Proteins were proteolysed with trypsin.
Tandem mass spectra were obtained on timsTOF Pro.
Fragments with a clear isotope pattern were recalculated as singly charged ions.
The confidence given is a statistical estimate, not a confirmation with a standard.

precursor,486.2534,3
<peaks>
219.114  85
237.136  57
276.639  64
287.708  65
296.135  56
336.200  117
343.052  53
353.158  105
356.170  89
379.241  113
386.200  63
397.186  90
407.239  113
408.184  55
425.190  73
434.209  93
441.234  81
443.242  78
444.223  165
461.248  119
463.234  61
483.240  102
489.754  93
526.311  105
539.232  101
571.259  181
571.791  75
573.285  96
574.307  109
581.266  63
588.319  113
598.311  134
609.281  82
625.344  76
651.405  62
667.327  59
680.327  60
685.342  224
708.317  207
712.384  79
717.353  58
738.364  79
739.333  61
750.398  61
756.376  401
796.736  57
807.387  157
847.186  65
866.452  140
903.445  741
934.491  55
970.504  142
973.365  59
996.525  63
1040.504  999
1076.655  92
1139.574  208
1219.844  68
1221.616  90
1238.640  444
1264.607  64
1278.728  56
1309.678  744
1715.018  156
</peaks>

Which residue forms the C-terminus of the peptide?
It is lysine (K).

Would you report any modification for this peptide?
No, there is none to report.

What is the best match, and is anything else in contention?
{"FAVVHFASHQWK": "99%"}

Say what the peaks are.
m/z 219.11: b2
m/z 237.14: int. VH
m/z 296.14: int. ASH
m/z 336.20: int. VVH
m/z 353.16: int. SHQ
m/z 356.17: int. HFA
m/z 407.24: int. AVVH
m/z 443.24: y3-18
m/z 444.22: y3-17
m/z 461.25: y3
m/z 489.75: b9-18(2+)
m/z 539.23: int. SHQW
m/z 598.31: y4
m/z 667.33: y5-18
m/z 685.34: y5
m/z 738.36: y6-18
m/z 756.38: y6
m/z 903.45: y7
m/z 1040.50: y8
m/z 1139.57: y9
m/z 1221.62: y10-17
m/z 1238.64: y10
m/z 1309.68: y11

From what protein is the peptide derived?
Large ribosomal subunit protein bL21m (Mrpl21, Q9D1N9), residues 100 to 111.

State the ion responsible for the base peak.
The peak at m/z 1040.504 is y8: the last 8 residues (HFASHQWK), charge 1+.

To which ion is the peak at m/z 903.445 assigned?
The peak at m/z 903.445 is assigned to y7, which represents the last 7 residues (FASHQWK), charge 1+.

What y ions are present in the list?
y3, y4, y5, y6, y7, y8, y9, y10 and y11.